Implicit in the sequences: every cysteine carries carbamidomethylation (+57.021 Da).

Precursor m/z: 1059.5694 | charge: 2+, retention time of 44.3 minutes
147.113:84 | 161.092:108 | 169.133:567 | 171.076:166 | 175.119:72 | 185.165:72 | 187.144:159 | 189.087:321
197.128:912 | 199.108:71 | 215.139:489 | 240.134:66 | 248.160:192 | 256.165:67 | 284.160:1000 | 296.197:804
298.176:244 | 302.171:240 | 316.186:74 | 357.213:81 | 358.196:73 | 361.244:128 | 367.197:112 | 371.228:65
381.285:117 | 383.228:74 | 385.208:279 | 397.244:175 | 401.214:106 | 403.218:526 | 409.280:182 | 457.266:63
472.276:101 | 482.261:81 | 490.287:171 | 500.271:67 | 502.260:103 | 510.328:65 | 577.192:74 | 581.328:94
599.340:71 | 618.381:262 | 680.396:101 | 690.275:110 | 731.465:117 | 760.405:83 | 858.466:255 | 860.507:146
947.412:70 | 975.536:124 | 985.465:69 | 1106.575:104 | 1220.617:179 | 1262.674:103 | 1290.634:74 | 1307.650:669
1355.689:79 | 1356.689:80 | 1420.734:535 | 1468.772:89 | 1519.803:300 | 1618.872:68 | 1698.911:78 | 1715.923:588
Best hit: STLTPVVISNMDEIKELTK
Reliability: confident
Other possibilities: none in contention
Modifications: none
Molecular formula: C92H160N22O32S
Mass error: -2.2 ppm
Matched intensity: 86%
Bond coverage: 17 of 18
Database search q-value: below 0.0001
Organism: Aliivibrio salmonicida
Precursor neutral mass: 2117.124 Da
Order not fixed by the main ion series: S1-T2
Peak assignments: 147.113 = y(1), 161.092 = a(2), 169.133 = int PV-CO, 171.076 = b(2)-H2O, 187.144 = int TL-CO, 189.087 = b(2), 197.128 = int PV, 199.108 = int TP, 215.139 = int TL, 248.160 = y(2), 284.160 = b(3)-H2O, 296.197 = int PVV, 298.176 = int TPV, 302.171 = b(3), 316.186 = int TLT, 361.244 = y(3), 371.228 = int EIK, 385.208 = b(4)-H2O, 397.244 = int TPVV, 403.218 = b(4), 409.280 = int PVVI, 472.276 = y(4)-H2O, 482.261 = b(5)-H2O, 490.287 = y(4), 500.271 = b(5), 581.328 = b(6)-H2O, 599.340 = b(6), 618.381 = y(5), 680.396 = b(7)-H2O, 731.465 = y(6), 760.405 = y(13)++, 858.466 = y(15)++, 860.507 = y(7), 975.536 = y(8), 1106.575 = y(9), 1220.617 = y(10), 1290.634 = y(11)-NH3, 1307.650 = y(11), 1420.734 = y(12), 1519.803 = y(13), 1618.872 = y(14), 1698.911 = y(15)-NH3, 1715.923 = y(15)

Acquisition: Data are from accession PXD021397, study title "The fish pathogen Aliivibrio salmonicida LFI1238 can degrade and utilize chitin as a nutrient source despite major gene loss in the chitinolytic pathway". Species: Aliivibrio salmonicida LFI1238. The protein sample was treated with trypsin for digestion. Measured on Q Exactive (HCD).